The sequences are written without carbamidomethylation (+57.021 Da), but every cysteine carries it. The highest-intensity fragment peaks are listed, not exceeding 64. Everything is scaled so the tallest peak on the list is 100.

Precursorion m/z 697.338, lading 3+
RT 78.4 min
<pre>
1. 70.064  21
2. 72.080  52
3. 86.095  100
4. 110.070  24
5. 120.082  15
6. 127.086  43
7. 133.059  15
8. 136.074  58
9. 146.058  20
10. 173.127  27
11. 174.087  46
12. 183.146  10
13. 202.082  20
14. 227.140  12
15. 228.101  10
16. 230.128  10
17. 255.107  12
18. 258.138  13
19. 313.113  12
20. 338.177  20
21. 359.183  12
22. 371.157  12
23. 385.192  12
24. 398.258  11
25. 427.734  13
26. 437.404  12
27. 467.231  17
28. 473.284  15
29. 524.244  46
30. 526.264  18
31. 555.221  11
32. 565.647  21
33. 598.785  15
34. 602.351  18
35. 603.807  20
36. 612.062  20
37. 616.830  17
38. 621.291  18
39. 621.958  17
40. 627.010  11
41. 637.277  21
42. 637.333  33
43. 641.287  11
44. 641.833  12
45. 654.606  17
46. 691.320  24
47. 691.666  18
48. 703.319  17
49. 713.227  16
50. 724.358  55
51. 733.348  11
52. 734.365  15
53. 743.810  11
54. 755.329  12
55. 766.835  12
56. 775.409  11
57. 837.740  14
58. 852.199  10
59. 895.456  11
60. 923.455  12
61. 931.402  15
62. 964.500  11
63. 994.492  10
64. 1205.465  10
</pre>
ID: NSADTTIYSIEK[Carbamyl]SLGEYR (about even)
Fragment ions: immonium L/I (86.095), immonium Y (136.074), a2 (174.087), b2 (202.082), b3-18 (255.107), y2 (338.177), y3 (467.231), y4 (524.244), y10-18^2+ (603.807), y5 (637.333), prec-18^3+ (691.320), prec-17^3+ (691.666), b7 (703.319), y6 (724.358), y7 (895.456)

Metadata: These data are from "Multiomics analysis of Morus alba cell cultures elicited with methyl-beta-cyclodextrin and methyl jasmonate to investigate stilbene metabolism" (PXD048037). Sample: Morus alba. Experimental condition: material: suspension culture cells; extract: total protein, phenol extraction, tryptic digest. Cleavage enzyme: trypsin. Acquisition: CID on 6550 iFunnel Q-TOF LC/MS.